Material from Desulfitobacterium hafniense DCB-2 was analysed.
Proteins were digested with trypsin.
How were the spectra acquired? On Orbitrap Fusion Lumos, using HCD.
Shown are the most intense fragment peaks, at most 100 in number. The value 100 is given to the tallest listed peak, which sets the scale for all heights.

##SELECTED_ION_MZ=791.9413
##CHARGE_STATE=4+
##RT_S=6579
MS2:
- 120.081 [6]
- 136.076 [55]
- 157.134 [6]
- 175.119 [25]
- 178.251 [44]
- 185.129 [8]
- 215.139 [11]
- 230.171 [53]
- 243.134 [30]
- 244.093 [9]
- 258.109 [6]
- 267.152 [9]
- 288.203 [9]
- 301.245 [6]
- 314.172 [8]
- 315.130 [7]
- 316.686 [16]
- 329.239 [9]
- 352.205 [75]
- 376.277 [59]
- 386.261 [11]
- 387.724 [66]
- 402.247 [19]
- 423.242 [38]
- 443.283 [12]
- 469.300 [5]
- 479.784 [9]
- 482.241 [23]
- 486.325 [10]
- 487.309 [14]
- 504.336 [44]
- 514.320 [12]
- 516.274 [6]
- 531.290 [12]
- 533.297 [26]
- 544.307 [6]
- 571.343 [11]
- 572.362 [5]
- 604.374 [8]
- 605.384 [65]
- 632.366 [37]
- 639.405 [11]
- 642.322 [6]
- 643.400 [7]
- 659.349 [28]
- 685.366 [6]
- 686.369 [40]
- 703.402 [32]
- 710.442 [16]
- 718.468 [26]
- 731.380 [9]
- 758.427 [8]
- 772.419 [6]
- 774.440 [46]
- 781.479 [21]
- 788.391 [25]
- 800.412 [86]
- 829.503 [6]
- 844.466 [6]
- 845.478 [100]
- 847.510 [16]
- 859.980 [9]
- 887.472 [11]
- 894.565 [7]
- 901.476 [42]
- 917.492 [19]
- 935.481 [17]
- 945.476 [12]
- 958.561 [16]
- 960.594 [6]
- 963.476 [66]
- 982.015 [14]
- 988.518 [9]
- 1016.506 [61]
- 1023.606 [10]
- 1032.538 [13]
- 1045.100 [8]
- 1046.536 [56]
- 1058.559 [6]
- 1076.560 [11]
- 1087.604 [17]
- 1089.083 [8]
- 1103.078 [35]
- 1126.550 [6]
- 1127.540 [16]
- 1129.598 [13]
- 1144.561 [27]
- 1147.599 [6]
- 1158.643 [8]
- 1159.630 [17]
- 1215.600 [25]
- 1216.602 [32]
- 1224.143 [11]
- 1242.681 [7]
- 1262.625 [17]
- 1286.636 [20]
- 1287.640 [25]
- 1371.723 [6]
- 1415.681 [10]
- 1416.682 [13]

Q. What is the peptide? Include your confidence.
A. (+229.16)-VNAGDNYIADVK(+229.16)DEELLELTQK(+229.16) - 99%

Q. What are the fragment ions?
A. b6 (800.412), b7 (963.476), y3 (605.384), y1 (376.277), b15^2+ (1046.536), immonium Y (136.076), cleaved tag (230.171), y2 (504.336), b5 (686.369), b16^2+ (1103.078), y4 (718.468), b13^2+ (917.492), b10 (1262.625), b17^2+ (1159.630), a7 (935.481), y5 (847.510), y2-17 (487.309), b14^2+ (982.015), b9-18 (1129.598), b2 (443.283), b3 (514.320), b18^2+ (1224.143), b4 (571.343), b8 (1076.560), a3 (486.325), internal-K(+229.16)DEE (731.380), internal-AGD (244.093), b1 (329.239), b12^2+ (859.980), y14^2+ (1045.100), internal-ADVK(+229.16) (643.400), a1 (301.245), b8-18 (1058.559), b9 (1147.599), a6 (772.419), y6 (960.594), y5-18 (829.503), internal-DVK(+229.16) (572.362)

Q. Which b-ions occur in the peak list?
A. b1, b2, b3, b4, b5, b6, b7, b8, b9, b10, b12, b13, b14, b15, b16, b17 and b18.